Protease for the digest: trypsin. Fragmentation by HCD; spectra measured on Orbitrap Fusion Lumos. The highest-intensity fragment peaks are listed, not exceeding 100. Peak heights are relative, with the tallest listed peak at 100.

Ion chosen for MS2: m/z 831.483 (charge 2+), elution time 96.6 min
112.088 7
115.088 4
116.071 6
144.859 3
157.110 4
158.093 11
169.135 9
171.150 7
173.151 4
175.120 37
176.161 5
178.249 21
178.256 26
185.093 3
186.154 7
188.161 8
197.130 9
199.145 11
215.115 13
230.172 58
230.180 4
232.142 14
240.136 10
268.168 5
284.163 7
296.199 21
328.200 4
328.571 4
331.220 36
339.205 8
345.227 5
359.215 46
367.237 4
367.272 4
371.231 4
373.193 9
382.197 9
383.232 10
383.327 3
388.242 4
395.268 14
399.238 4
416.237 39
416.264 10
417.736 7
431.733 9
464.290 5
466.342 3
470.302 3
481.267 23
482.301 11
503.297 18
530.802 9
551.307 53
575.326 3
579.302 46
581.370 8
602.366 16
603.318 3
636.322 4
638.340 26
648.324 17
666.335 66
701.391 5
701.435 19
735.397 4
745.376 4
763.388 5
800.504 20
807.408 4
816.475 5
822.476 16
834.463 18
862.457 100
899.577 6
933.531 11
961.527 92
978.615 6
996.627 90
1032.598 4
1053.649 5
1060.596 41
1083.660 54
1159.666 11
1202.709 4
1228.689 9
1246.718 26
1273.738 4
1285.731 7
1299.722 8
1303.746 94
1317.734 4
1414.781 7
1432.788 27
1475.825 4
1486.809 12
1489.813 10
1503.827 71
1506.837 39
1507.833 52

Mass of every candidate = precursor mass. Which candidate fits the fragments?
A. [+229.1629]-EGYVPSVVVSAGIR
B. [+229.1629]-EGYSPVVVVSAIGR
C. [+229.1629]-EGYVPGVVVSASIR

Result: B, [+229.1629]-EGYSPVVVVSAIGR.

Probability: 0.99
Fragment assignments: y1 = 175.120 | y2 = 232.142 | y3 = 345.227 | y4 = 416.264 | y5 = 503.297 | y6 = 602.366 | y7 = 701.435 | y8 = 800.504 | y9 = 899.577 | y10 = 996.627 | y11 = 1083.660 | y12 = 1246.718 | y13 = 1303.746 | b1 = 359.215 | b2 = 416.237 | b3 = 579.302 | b4 = 666.335 | b5 = 763.388 | b6 = 862.457 | b7 = 961.527 | b8 = 1060.596 | b9 = 1159.666 | b11 = 1317.734 | y1-H2O = 157.110 | y1-NH3 = 158.093 | y2-NH3 = 215.115 | y3-NH3 = 328.200 | y4-NH3 = 399.238 | y10-H2O = 978.615 | y13-H2O = 1285.731 | b4-H2O = 648.324 | b5-H2O = 745.376 | b10-H2O = 1228.689 | b11-H2O = 1299.722 | a1 = 331.220 | a2 = 388.242 | a3 = 551.307 | a4 = 638.340 | a5 = 735.397 | a6 = 834.463 | a7 = 933.531 | a8 = 1032.598 | precursor-H2O++ = 822.476 | int(PV-CO) = 169.135 | int(VV-CO) = 171.150 | int(SP) = 185.093 | int(PV) = 197.130 | int(VV) = 199.145 | int(SPV) = 284.163 | int(PVV) = 296.199 | int(VSAI) = 371.231 | int(SPVV) = 383.232 | int(PVVV) = 395.268 | int(PVVVVS) = 581.370 | imm. R-NH3 = 112.088 | whole tag = 230.172